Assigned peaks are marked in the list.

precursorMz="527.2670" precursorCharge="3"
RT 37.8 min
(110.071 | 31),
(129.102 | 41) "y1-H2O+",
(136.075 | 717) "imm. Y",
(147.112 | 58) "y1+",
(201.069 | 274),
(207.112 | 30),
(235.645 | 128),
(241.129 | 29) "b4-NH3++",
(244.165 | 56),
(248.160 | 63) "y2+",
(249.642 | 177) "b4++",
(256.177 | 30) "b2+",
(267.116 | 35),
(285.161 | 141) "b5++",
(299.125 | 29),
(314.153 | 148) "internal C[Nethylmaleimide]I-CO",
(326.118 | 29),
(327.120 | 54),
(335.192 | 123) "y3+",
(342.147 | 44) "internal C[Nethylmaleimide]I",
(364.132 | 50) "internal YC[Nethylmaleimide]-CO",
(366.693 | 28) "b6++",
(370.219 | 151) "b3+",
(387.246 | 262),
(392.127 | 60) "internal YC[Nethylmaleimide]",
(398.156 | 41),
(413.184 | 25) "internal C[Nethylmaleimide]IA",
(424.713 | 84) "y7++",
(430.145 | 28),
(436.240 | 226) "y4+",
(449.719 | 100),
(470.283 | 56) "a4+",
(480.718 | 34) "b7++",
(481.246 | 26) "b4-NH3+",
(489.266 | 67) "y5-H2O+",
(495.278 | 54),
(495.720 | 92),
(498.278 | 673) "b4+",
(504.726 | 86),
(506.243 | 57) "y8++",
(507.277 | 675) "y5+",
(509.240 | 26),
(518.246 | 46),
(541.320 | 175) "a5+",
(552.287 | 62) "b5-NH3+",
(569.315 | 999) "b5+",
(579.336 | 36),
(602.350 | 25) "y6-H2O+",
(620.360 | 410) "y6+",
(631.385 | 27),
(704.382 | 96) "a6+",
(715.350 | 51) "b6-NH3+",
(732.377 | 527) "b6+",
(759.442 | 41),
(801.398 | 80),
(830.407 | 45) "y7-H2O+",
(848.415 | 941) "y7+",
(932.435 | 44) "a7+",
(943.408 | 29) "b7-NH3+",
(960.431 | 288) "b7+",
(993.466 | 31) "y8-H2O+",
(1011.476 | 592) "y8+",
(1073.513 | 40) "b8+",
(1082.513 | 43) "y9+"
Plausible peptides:
1. RVNQAYC[Nethylmaleimide]IATSTK (0.99)
Calculated mass: 1578.7824 Da; Explained intensity: 84%; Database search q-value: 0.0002; Measured neutral mass: 1578.779 Da

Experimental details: Organisms in this study: Yarrowia lipolytica and Rhodotorula toruloides. Experimental condition: strain: IFO0880; material: cells; method: label-free data-dependent acquisition, Orbitrap Fusion Lumos. The proteins had been digested by trypsin. Fragmentation was carried out by HCD.